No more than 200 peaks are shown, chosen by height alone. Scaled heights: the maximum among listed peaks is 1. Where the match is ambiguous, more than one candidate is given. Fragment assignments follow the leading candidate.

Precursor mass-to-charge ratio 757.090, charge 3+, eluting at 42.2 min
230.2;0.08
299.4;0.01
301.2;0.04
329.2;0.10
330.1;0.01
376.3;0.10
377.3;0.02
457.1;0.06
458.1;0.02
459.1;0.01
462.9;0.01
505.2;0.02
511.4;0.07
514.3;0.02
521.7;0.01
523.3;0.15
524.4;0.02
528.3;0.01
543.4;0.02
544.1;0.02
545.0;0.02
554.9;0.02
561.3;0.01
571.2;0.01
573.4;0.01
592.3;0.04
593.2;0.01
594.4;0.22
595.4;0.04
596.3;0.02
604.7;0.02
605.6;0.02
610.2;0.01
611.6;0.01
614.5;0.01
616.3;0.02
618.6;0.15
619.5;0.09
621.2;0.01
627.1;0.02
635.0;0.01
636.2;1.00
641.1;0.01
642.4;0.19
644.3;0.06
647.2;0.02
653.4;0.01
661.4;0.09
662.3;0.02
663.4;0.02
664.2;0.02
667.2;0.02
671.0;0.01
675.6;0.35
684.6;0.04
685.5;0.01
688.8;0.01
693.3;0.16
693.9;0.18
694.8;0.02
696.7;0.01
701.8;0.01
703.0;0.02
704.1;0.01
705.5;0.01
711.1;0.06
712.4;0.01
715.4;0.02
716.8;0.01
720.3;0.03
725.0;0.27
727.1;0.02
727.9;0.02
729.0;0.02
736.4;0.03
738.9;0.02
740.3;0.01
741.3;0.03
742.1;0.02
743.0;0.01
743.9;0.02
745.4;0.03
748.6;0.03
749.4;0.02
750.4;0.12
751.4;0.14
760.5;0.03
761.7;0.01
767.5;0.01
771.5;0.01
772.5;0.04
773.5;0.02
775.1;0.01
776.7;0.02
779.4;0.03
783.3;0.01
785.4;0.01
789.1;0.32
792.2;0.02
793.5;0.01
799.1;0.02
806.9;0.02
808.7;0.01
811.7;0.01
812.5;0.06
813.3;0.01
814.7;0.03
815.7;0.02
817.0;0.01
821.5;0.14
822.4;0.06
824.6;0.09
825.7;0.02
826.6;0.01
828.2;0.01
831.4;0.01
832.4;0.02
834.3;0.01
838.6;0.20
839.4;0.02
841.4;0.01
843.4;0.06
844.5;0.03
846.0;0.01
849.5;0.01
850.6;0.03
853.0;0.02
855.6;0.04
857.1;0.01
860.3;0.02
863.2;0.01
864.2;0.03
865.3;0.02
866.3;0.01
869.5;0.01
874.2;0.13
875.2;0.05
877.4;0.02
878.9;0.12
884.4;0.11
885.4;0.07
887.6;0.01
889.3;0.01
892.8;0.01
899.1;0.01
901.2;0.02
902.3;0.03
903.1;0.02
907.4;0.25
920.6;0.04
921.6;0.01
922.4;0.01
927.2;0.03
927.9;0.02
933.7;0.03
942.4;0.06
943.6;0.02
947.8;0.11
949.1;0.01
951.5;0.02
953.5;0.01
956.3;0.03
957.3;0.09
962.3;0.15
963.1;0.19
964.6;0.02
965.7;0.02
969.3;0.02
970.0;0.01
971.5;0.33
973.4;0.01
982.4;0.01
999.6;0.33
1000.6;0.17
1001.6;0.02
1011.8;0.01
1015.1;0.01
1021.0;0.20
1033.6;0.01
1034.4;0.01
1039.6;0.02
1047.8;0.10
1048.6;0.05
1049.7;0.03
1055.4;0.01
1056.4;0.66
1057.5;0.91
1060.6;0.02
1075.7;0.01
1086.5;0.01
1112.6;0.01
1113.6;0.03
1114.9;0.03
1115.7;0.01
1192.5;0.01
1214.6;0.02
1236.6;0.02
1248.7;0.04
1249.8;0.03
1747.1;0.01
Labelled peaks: nothing assigned
Sequences that fit: no confident match
Measured neutral mass: 2268.248 Da

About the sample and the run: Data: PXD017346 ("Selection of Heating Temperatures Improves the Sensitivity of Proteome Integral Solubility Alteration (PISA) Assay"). Sample: Homo sapiens. Lysates reduced (TCEP), alkylated (iodoacetamide), SP3 on-bead Lys-C/trypsin digestion, TMT labelling, pooling, high-pH reversed-phase fractionation into 24 fractions; LC-MS/MS with FAIMS on Orbitrap Fusion. Experimental condition: material: cell line lysate. The proteins underwent trypsin digestion. Fragmentation by CID; spectra measured on Orbitrap Fusion. Fragments were measured at unit resolution, so match them within 0.5 m/z.